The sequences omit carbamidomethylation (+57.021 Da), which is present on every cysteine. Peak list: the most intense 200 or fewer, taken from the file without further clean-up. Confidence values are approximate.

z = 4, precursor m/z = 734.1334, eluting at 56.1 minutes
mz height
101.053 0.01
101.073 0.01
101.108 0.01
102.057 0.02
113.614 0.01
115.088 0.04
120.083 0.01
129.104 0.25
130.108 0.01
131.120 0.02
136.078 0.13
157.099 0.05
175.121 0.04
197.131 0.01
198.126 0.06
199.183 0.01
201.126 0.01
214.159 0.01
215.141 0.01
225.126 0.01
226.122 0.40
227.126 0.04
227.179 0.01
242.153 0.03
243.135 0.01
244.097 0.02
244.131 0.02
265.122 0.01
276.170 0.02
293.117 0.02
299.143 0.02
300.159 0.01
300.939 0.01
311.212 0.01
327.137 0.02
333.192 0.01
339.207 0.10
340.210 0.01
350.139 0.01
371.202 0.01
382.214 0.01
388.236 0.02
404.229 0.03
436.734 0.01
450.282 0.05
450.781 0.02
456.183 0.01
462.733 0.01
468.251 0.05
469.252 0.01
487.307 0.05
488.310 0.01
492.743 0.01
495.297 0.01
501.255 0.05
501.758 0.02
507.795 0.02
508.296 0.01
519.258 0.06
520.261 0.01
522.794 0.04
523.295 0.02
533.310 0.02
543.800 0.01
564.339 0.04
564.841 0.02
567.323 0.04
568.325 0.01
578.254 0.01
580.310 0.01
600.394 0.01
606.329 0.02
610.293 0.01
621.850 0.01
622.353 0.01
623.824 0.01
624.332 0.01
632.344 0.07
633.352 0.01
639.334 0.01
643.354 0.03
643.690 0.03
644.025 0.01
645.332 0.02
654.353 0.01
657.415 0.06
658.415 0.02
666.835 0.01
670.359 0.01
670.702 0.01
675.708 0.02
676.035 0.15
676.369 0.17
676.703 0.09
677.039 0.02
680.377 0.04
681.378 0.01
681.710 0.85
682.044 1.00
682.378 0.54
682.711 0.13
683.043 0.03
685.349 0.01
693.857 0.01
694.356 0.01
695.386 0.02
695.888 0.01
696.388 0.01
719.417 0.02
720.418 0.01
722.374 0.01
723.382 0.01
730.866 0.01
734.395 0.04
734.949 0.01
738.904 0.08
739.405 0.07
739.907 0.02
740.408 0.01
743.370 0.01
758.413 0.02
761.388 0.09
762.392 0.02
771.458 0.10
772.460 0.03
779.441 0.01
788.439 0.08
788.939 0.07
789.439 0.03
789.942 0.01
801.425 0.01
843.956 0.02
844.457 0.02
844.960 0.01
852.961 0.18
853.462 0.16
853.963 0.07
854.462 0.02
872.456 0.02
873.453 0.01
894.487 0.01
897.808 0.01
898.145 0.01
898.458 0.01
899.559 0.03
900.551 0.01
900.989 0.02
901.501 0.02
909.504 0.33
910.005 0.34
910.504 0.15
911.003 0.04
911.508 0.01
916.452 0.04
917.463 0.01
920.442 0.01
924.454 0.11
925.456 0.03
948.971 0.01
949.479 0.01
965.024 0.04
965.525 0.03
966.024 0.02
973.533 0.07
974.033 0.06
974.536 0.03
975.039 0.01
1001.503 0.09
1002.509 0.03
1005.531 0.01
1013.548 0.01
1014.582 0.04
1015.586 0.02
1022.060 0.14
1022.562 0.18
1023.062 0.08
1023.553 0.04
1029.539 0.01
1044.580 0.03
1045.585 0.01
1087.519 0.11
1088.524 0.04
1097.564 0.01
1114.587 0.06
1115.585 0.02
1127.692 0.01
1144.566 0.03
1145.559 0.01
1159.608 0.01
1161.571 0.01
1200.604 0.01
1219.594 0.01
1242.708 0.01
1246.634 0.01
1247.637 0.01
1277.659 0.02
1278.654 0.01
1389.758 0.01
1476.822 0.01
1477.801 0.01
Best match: LQGVEGRYEELGELLSDPEVISDTKR isolated at M+1 [85%]
Monoisotopic mass: 2931.4825 Da; Matched intensity: 6%; Neutral mass: 2932.504 Da (M+1 peak); Residues whose order the peaks leave open: L1-Q2, G3-E10, L11-G12, P18-V20, S22-K25
Fragment annotation:
101.073,imm(Q)
101.108,imm(K)
102.057,imm(E)
136.078,imm(Y)
175.121,y1
214.159,a2
225.126,b2-NH3
242.153,b2
522.794,y9²⁺
523.295,y9²⁺ iso1
580.310,y10²⁺
606.329,y5
623.824,y11²⁺
680.377,y12²⁺
719.417,y6
720.418,y6 iso1
730.866,b13²⁺
801.425,y14²⁺
843.956,b15²⁺
844.457,b15²⁺ iso1
844.960,b15²⁺ iso2
897.808,y24³⁺
898.145,y24³⁺ iso1
1044.580,y9
1045.585,y9 iso1
1159.608,y10
1161.571,b10
1246.634,y11
1247.637,y11 iso1

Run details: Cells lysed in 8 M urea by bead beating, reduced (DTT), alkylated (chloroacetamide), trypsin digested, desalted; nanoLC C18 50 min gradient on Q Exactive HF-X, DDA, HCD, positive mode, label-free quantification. Digestion of the proteins employed trypsin. The measurements used Q Exactive HF-X as the mass spectrometer and HCD for fragmentation.